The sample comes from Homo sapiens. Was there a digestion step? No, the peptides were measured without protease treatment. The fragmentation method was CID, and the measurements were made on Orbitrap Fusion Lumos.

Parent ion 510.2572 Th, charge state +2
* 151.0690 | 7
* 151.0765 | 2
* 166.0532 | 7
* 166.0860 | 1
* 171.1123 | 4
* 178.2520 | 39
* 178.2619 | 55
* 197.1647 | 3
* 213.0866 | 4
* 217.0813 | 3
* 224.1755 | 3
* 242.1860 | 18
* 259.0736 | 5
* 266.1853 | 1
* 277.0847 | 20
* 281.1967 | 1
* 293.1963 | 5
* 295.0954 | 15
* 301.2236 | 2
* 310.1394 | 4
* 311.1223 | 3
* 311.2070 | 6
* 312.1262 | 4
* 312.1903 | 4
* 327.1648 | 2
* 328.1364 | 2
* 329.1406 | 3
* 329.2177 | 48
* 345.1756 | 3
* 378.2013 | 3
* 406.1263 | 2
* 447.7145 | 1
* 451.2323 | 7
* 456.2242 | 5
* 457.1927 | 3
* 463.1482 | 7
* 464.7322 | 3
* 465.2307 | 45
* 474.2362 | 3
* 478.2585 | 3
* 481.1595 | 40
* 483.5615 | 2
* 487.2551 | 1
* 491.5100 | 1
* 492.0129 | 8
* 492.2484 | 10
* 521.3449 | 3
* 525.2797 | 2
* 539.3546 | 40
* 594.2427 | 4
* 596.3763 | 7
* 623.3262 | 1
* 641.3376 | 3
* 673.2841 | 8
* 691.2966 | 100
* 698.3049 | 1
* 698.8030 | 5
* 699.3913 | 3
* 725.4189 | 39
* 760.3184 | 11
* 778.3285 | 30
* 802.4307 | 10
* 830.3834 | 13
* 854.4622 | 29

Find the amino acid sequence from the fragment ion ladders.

The 2+ precursor at m/z 510.2572 corresponds to a neutral mass of 1018.500 Da.

y series, C-terminal end first, starting from the mass of water plus a proton (19.018):
y1 166.0532: +147.0354 = M(+15.99)
y2 295.0954: +129.0422 = E
y? 481.1595: +186.0641 = tentatively W, or A + D, or E + G, order unknown
y? 594.2427: +113.0832 = L/I
y? 691.2966: +97.0539 = P
y? 778.3285: +87.0319 = S
From the end of the y ladder to the whole peptide (MH+): 241.18 = tentatively K + L/I, order unknown

b series, reading in from the N-terminus, initial value a proton (1.007):
b2 242.1860: +241.1787 = tentatively K + L/I, order unknown
b3 329.2177: +87.0317 = S
b5 539.3546: +210.1369 = tentatively L/I + P, order unknown
b6 596.3763: +57.0217 = G
b7 725.4189: +129.0426 = E
b8 854.4622: +129.0433 = E
Last b ion to MH+ minus water: 147.03 = M(+15.99)

From these steps alone: (241.1787 Da)SPLGEEM(ox). Each L may be isoleucine.

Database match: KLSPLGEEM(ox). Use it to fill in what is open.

241.1787: KL, 241.179 by calculation
Calculated mass 1018.500 Da; observed 1018.500 Da.

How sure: 99%
Marked peaks:
y1: 166.0532
int(LG): 171.1123
b2-H2O: 224.1755
b2: 242.1860
y2-H2O: 277.0847
y2: 295.0954
a3: 301.2236
b3-H2O: 311.2070
b3-NH3: 312.1903
b3: 329.2177
y3-H2O: 406.1263
y4-H2O: 463.1482
prec-CH4SO^2: 478.2585
y4: 481.1595
b5-H2O: 521.3449
b5: 539.3546
y5: 594.2427
b6: 596.3763
y6-H2O: 673.2841
y6: 691.2966
b7: 725.4189
y7-H2O: 760.3184
y7: 778.3285
b8: 854.4622